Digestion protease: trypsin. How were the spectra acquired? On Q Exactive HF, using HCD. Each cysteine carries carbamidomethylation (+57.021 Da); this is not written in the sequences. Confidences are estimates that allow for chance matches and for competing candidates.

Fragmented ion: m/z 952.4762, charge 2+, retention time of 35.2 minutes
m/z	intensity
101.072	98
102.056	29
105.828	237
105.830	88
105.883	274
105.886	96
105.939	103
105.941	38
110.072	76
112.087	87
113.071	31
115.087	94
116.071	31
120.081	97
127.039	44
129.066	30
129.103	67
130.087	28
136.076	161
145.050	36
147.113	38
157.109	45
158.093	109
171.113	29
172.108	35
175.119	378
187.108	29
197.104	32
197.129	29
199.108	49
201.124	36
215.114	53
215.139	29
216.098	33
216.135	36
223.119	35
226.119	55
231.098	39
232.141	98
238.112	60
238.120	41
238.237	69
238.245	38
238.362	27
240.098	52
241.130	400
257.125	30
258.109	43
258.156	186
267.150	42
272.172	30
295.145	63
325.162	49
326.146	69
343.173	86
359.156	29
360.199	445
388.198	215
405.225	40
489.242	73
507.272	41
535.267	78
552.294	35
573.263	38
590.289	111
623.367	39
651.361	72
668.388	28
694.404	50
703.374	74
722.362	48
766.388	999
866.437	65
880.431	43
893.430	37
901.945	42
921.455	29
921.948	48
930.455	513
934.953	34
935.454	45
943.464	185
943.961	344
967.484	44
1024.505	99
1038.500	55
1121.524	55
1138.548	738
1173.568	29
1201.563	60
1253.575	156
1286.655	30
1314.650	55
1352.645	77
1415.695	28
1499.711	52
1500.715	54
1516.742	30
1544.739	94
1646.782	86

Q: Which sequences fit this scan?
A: TRFFVDNGTYLTEQGR
Probability: 99%

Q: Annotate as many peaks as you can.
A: [(101.072, "imm. Q"), (102.056, "imm. E"), (112.087, "imm. R-17"), (120.081, "imm. F"), (136.076, "imm. Y"), (157.109, "y1-18"), (158.093, "y1-17"), (175.119, "y1"), (197.129, "int LT-18"), (215.114, "y2-17"), (215.139, "int LT"), (231.098, "int TE"), (232.141, "y2"), (240.098, "int EQ-18"), (241.130, "b2-17"), (258.109, "int EQ"), (258.156, "b2"), (267.150, "int FF-28"), (295.145, "int FF"), (343.173, "y3-17"), (359.156, "int TEQ"), (360.199, "y3"), (388.198, "b3-17"), (405.225, "b3"), (489.242, "y4"), (535.267, "b4-17"), (552.294, "b4"), (573.263, "y5-17"), (590.289, "y5"), (623.367, "a5"), (651.361, "b5"), (703.374, "y6"), (766.388, "b6"), (866.437, "y7"), (880.431, "b7"), (893.430, "y15-17^2"), (901.945, "y15^2"), (943.464, "p-18^2"), (943.961, "p-17^2"), (967.484, "y8"), (1024.505, "y9"), (1038.500, "b9"), (1121.524, "y10-17"), (1138.548, "y10"), (1173.568, "a10"), (1201.563, "b10"), (1253.575, "y11"), (1286.655, "a11"), (1314.650, "b11"), (1352.645, "y12"), (1415.695, "b12"), (1499.711, "y13"), (1500.715, "y13 isotope"), (1516.742, "a13"), (1544.739, "b13"), (1646.782, "y14")]

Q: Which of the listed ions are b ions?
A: b2, b3, b4, b5, b6, b7, b9, b10, b11, b12 and b13.